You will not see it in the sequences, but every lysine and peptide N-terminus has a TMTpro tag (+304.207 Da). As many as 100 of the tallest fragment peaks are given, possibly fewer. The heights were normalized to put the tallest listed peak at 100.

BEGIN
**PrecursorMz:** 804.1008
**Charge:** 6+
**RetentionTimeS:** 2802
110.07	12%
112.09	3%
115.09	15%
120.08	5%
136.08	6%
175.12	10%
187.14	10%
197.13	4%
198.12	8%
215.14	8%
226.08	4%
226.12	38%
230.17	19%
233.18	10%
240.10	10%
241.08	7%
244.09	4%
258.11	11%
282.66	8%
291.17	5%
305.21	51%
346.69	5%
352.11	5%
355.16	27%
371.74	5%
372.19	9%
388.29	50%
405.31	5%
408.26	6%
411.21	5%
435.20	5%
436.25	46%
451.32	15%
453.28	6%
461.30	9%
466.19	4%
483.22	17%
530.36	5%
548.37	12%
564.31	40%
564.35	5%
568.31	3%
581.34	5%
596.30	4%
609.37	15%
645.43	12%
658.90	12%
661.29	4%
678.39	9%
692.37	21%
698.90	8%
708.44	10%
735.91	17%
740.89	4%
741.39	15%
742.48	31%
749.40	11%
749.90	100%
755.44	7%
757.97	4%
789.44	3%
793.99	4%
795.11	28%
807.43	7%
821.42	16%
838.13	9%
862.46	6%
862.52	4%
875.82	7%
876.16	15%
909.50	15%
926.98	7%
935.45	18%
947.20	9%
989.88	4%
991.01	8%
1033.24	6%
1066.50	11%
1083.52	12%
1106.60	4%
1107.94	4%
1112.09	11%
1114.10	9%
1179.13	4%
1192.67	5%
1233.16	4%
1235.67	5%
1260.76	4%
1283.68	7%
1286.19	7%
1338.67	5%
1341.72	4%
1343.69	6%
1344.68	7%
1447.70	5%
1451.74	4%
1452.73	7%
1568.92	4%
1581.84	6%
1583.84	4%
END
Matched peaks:
  451.32 y1
  548.37 y2
  645.43 y3
  742.48 y4
  371.74 y4^2
  609.37 y8^2
  658.90 y9^2
  708.44 y10^2
  757.97 y11^2
  795.11 y18^3
  838.13 y19^3
  875.82 y20^3
  909.50 y21^3
  947.20 y22^3
  989.88 y23^3
  1107.94 y26^3
  436.25 b1
  564.31 b2
  692.37 b3
  821.42 b4
  935.45 b5
  1066.50 b6
  749.90 b7^2
  862.46 b9^2
  926.98 b10^2
  991.01 b11^2
  530.36 y2-H2O
  741.39 b7-NH3^2
  408.26 a1
  187.14 int(LT-CO)
  197.13 int(LT-H2O)
  198.12 int(PQ-CO)
  215.14 int(LT)
  226.08 int(EN-H2O)
  226.12 int(PQ)
  240.10 int(QE-H2O)
  244.09 int(EN)
  258.11 int(QE)
  355.16 int(PQE)
  483.22 int(PQEQ)
  564.35 int(MK)
  596.30 int(PQEQL)
  661.29 int(PYERD)
  678.39 int(NMK)
  807.43 int(ENMK)
  110.07 H immonium
  112.09 R-NH3 immonium
  136.08 Y immonium
  305.21 intact tag
  876.16 y20^3 13C
Shortlist: {"MQQENMKPQEQLTLEPYERDHAVVVGVYRPPPK": "99%"}
Modifications: only the fixed ones
Calculated mass: 4818.5771 Da
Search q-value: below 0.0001
From protein: rRNA 2'-O-methyltransferase fibrillarin (FBL, P22087)
Location: 286-318
Measured neutral mass: 4818.561 Da
Order not shown by the fragments: P8-Q9, P16-A22, G26-R29

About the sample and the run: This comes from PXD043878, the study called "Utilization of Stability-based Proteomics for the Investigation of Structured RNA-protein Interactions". The sample is from Homo sapiens. Recorded for this sample: strain: LNCaP; material: nuclear lysate. Enzyme: trypsin. MS/MS on Orbitrap Exploris 480, fragmentation by HCD.